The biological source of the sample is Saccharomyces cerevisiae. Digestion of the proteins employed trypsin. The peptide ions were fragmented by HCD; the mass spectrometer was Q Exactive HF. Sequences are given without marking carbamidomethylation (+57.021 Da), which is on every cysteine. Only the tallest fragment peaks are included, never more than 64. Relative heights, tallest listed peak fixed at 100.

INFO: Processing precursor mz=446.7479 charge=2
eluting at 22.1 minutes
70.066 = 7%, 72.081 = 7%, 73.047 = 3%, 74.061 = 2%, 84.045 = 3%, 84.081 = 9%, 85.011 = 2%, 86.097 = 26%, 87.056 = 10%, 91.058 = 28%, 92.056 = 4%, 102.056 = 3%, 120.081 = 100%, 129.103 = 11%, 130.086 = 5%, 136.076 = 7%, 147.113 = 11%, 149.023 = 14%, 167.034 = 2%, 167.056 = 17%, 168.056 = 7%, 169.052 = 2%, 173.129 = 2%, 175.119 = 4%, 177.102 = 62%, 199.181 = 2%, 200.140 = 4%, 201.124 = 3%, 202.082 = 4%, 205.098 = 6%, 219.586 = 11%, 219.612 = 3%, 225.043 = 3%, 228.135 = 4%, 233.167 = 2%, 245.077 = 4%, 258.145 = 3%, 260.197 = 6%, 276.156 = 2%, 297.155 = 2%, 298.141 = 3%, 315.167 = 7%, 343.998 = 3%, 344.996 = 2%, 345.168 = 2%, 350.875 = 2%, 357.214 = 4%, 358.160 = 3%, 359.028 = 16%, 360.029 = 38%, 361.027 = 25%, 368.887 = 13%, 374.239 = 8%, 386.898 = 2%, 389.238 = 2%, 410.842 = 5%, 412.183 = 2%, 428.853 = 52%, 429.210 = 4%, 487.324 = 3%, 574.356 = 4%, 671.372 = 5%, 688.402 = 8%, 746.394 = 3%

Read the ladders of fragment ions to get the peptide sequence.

For the precursor at m/z 446.7479 in charge state 2+, the neutral mass is 891.481 Da.

With water plus a proton (19.018) as the starting point, the y ladder from the C-terminus reads:
y1 147.113: +128.095 = K
y2 260.197: +113.084 = L/I
y3 374.239: +114.042 = N
y4 487.324: +113.085 = L/I
y5 574.356: +87.032 = S
y6 688.402: +114.046 = N
Taking the last y ion from MH+ leaves 204.09 = a gap that may be F + G (this step gives no order)

Reading, N- to C-terminus: <gap 204.09>NSLNLK (unresolved stretches are given as masses). Each L may be isoleucine.

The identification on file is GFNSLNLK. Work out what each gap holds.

GF weighs 204.090, for the gap of 204.09.
Peptide mass: 891.481 Da (calculated).

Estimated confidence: high
Ions assigned:
| m/z | ion |
|---|---|
| 84.081 | imm(K-NH3) |
| 86.097 | imm(L/I) |
| 87.056 | imm(N) |
| 120.081 | imm(F) |
| 129.103 | y1-H2O |
| 130.086 | y1-NH3 |
| 147.113 | y1 |
| 173.129 | int. SL-CO |
| 177.102 | a2 |
| 200.140 | int. LN-CO |
| 201.124 | int. SL |
| 202.082 | int. NS |
| 205.098 | b2 |
| 228.135 | int. LN |
| 260.197 | y2 |
| 297.155 | int. NSL-H2O |
| 315.167 | int. NSL |
| 357.214 | y3-NH3 |
| 374.239 | y3 |
| 429.210 | int. NSLN |
| 487.324 | y4 |
| 574.356 | y5 |
| 671.372 | y6-NH3 |
| 688.402 | y6 |